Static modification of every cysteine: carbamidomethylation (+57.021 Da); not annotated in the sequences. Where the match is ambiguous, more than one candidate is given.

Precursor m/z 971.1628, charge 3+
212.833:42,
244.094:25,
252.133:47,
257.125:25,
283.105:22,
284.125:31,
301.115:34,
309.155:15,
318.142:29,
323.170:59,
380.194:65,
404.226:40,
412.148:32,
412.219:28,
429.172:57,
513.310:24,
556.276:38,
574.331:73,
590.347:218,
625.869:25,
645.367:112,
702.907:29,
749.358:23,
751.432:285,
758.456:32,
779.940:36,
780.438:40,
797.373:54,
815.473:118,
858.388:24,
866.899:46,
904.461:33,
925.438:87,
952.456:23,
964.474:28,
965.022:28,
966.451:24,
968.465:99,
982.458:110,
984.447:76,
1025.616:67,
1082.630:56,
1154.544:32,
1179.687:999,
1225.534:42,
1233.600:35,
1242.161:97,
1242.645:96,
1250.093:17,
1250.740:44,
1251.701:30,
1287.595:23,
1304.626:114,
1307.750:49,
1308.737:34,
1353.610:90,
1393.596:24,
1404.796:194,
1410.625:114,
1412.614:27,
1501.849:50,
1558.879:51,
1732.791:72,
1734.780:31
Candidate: GDAGQPGEKGSP[Oxidation]GAQGPPGAPGPLGIAGITGAR
Confidence in the match: 65%
Competing matches: anything else (35%)
Neutral mass: 2910.467 Da
Assignments:
y4	404.226
y6	574.331
y7	645.367
y8	758.456
y9	815.473
y11	1025.616
y11++	513.310
y12	1082.630
y13	1179.687
y13++	590.347
y14	1250.740
y14++	625.869
y15	1307.750
y16	1404.796
y16++	702.907
y17	1501.849
y17++	751.432
y18	1558.879
y18++	779.940
y28++	1242.161
b3	244.094
b4	301.115
b5	429.172
b11	984.447
b14	1225.534
b15	1353.610
b16	1410.625
b20	1732.791
b20++	866.899
b4-H2O	283.105
b5-NH3	412.148
b16-NH3	1393.596
b20-NH3++	858.388
internal GPP	252.133
internal AGQ	257.125
internal PGE	284.125
internal GPPG	309.155
internal PPGA	323.170
internal QGPP	380.194
internal PGEK	412.219
internal PGEKGS	556.276
y18++ M+1	780.438

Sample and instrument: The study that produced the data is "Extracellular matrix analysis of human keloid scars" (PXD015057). Material from Homo sapiens was analysed. Conditions of this sample: material: dermis (de-epithelialized skin); extract: 4 M guanidine hydrochloride (integral ECM fraction). Enzyme used for proteolysis: trypsin. Instrument for these spectra: Q Exactive.